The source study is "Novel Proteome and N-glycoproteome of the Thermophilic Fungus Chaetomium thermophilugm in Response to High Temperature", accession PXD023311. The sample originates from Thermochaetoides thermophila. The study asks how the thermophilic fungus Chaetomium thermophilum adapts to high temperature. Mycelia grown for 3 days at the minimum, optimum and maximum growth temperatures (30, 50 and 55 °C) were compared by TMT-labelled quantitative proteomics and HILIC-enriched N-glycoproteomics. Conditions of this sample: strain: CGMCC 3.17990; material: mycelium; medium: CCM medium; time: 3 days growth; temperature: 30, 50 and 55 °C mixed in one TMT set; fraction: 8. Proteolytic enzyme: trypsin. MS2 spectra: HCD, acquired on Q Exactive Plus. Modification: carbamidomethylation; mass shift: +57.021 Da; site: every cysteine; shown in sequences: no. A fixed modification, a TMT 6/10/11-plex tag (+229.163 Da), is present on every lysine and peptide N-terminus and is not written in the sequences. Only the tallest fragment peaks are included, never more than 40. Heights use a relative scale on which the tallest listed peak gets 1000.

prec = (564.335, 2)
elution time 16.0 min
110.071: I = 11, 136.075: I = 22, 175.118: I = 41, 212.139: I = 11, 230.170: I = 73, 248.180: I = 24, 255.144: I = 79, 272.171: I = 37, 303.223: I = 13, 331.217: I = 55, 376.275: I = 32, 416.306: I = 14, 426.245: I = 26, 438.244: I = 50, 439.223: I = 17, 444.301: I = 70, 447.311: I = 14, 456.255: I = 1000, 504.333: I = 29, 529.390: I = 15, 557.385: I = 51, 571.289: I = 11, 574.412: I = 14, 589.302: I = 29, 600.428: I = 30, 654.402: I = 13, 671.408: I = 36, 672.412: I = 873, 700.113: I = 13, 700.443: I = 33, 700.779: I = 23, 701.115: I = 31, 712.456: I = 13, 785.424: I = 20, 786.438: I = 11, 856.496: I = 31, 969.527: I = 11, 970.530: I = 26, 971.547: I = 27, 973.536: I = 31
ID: TLIDPSPR - confident
Molecular formula: C47[13C]4H87N12[15N]O15 | Monoisotopic mass: 1126.6549 Da | Explained intensity: 82% | Cleavages seen: 6 of 7 | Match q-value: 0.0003 | Protein match: Exoribonuclease phosphorolytic domain-containing protein (CTHT_0056790, G0SCD1) | Residues: 162-169 | Neutral mass: 1126.655 Da | Residues whose order the peaks leave open: P5-S6
Assigned peaks:
  456.255 y4
  672.412 b4
  255.144 y2-17
  230.170 cleaved tag
  444.301 b2
  331.217 b1
  557.385 b3
  438.244 y4-18
  175.118 y1
  272.171 y2
  856.496 b6
  529.390 a3
  416.306 a2
  303.223 a1
  654.402 b4-18